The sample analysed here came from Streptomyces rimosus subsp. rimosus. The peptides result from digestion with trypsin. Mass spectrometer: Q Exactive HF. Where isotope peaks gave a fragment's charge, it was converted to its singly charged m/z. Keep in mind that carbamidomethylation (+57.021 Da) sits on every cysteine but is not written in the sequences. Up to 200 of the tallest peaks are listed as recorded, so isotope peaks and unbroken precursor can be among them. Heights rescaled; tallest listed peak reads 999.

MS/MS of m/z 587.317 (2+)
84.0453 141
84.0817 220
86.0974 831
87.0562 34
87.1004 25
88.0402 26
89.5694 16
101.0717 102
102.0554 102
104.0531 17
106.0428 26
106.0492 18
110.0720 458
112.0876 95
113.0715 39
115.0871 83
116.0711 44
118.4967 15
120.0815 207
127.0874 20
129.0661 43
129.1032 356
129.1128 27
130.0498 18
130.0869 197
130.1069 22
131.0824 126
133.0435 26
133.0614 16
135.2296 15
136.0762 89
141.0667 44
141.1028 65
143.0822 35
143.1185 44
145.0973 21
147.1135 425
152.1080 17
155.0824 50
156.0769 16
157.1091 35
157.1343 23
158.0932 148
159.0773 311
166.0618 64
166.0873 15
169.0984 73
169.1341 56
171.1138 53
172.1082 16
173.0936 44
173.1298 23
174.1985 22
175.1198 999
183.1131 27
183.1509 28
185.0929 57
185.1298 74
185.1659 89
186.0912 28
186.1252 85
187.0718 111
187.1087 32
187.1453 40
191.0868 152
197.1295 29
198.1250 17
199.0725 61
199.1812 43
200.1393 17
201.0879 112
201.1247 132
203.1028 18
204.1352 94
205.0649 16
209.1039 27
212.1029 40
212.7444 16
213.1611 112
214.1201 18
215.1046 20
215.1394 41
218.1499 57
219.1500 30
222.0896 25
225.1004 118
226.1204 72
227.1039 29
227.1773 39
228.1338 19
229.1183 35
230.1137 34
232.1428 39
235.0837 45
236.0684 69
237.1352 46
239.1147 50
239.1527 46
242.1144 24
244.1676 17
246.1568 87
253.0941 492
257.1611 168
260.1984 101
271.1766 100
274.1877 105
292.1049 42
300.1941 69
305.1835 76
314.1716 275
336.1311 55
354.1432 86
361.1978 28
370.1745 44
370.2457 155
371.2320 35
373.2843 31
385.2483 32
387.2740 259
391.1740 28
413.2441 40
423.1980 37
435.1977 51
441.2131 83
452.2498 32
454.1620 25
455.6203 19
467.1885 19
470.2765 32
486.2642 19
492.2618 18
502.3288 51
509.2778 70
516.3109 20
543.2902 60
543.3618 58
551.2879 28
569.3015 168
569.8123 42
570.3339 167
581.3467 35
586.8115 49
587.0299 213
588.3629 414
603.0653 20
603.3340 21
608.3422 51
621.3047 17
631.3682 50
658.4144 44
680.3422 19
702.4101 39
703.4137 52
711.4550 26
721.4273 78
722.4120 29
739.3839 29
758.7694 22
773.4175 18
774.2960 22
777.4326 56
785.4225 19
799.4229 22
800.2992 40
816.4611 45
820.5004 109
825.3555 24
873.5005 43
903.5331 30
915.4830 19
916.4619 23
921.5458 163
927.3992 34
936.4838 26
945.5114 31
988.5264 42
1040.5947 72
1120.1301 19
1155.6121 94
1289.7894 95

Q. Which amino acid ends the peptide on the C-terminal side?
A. K (lysine).

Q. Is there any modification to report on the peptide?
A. None to report.

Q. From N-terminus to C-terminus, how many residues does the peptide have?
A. Peptide length = 11 residues.

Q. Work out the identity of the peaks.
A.
147.1135  y_1 +K
305.1835  y_3 +GT
452.2498  y_4 +F
509.2778  y_5 +G
608.3422  y_6 +V
721.4273  y_7 +I
820.5004  y_8 +V
921.5458  y_9 +T
253.0941  b_2 +DH
354.1432  b_3 +T
129.1032  y_1-18
130.0869  y_1-17
703.4137  y_7-18
903.5331  y_9-18
1040.5947  y_10-18
235.0837  b_2-18
336.1311  b_3-18
435.1977  b_4-18
88.0402  a_1
225.1004  a_2
84.0817  immonium K-17
86.0974  immonium L/I
110.0720  immonium H
120.0815  immonium F
87.1004  immonium L/I iso1

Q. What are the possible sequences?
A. DHTVIVGFGTK (very high)

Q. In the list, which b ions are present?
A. b2 and b3.

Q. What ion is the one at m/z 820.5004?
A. mz=820.5004; ion=y_8; description=the last 8 residues (VIVGFGTK), charge 1+